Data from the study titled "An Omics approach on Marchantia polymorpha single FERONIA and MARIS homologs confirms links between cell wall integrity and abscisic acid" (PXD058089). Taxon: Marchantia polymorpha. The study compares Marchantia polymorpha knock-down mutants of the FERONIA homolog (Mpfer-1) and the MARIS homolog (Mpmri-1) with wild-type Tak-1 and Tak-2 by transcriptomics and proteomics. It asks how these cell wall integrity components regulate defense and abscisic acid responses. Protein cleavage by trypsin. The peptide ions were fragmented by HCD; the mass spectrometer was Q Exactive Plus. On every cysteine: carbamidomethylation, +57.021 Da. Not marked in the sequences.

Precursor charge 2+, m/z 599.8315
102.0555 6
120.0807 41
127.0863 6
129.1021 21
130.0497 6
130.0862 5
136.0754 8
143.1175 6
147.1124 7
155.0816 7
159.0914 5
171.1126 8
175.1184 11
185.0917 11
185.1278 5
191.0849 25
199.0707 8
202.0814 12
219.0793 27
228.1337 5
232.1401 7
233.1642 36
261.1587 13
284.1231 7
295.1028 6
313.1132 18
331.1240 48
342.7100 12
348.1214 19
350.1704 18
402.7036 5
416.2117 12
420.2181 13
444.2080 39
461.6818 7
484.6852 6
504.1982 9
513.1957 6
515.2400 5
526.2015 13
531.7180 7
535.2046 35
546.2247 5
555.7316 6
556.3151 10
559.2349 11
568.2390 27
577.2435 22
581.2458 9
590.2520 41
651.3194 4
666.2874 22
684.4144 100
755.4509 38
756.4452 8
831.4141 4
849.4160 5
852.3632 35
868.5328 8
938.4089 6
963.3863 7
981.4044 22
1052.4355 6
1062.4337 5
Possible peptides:
* (ac)-SSNLAPGLNRK (99%)
Elemental formula: C50H87N17O17; Calculated monoisotopic mass: 1197.6466 Da; Mass error: +1.6 ppm; Intensity explained: 34%; Cleavages seen: 5 of 10; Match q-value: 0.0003; Organism: Marchantia polymorpha; Precursor neutral mass: 1197.648 Da
Matched peaks:
y(1)	147.1124
y(6)	684.4144
y(6)++	342.7100
y(7)	755.4509
y(8)	868.5328
b(1)	130.0497
b(3)	331.1240
b(4)	444.2080
b(5)	515.2400
y(1)-H2O	129.1021
y(1)-NH3	130.0862
b(2)-H2O	199.0707
b(3)-H2O	313.1132
a(1)	102.0555
a(4)	416.2117
Apparently also in the isolation window: M(ox)AEWMDSTGR, 2+, precursor 600.25. Ions: y(1) 175.1184, b(2) 219.0793, y(2) 232.1401, b(3) 348.1214, y(4) 420.2181, y(6) 666.2874, y(7) 852.3632, y(8) 981.4044